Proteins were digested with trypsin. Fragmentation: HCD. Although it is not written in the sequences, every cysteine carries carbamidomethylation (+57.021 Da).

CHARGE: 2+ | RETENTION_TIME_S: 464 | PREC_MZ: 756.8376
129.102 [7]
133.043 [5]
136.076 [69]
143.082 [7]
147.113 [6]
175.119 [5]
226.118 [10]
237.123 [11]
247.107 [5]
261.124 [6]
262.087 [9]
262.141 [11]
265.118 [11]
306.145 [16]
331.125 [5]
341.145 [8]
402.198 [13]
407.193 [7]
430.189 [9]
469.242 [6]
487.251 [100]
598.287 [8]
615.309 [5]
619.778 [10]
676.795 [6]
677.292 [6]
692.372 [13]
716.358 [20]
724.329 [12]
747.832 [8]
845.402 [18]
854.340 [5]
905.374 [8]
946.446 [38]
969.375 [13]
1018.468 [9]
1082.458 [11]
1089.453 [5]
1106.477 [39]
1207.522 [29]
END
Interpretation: AAYTCTETQPQDK
How sure: firm
Calculated monoisotopic mass: 1511.6562 Da
Precursor mass error: +2.9 ppm
Backbone bonds with an ion: 10 of 12
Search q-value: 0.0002
Observed mass: 1511.661 Da
Residues whose order the peaks leave open: P10-Q11
Interpreted peaks: 129.10: y1-H2O, 133.04: imm. C(cam), 136.08: imm. Y, 143.08: b2, 147.11: y1, 226.12: QP internal, 237.12: YT-CO internal, 247.11: YT-H2O internal, 262.09: TC internal, 262.14: y2, 265.12: YT internal, 306.15: b3, 341.15: PQD internal, 407.19: b4, 469.24: y4-H2O, 487.25: y4, 598.29: y5-NH3, 615.31: y5, 676.80: y11-H2O²⁺, 677.29: y11-NH3²⁺, 716.36: y6, 747.83: precursor-H2O²⁺, 845.40: y7, 946.45: y8, 1089.45: y9-NH3, 1106.48: y9, 1207.52: y10